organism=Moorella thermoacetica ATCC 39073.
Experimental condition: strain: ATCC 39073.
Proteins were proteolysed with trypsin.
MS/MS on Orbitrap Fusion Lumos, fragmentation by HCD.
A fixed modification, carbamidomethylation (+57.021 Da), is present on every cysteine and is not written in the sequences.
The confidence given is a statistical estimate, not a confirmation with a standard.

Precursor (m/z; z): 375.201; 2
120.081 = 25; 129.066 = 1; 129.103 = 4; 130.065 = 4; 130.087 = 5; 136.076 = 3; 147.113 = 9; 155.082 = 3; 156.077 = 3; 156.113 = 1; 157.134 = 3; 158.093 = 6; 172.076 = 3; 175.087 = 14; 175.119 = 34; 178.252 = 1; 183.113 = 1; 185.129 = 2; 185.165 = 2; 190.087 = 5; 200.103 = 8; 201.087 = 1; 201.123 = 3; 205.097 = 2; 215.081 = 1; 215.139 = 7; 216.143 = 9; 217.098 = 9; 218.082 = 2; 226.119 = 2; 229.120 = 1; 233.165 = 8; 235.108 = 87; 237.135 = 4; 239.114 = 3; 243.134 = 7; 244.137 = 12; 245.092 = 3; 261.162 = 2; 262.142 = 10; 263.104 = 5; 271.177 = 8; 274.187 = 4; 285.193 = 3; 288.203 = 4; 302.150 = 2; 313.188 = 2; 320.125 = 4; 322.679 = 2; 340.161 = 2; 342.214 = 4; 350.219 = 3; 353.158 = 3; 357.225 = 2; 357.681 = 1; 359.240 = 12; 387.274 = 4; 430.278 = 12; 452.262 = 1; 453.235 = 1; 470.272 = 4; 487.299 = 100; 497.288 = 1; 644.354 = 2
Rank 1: DFGAALR (near certain, 99%)
Modified residues: none
Theoretical neutral mass: 748.3868 Da
Matched intensity: 66%
Backbone bonds with an ion: 5 of 6
Species: Moorella thermoacetica
Order not shown by the fragments: D1-F2
Explained peaks:
y1: 175.119
y2: 288.203
y3: 359.240
y4: 430.278
y5: 487.299
b2: 263.104
b3: 320.125
y1-NH3: 158.093
y2-NH3: 271.177
y3-NH3: 342.214
y5-NH3: 470.272
b2-H2O: 245.092
a2: 235.108
internal GA: 129.066
internal AL-CO: 157.134
internal AL: 185.129
internal GAA: 200.103
internal FG: 205.097
internal GAAL: 313.188
F immonium: 120.081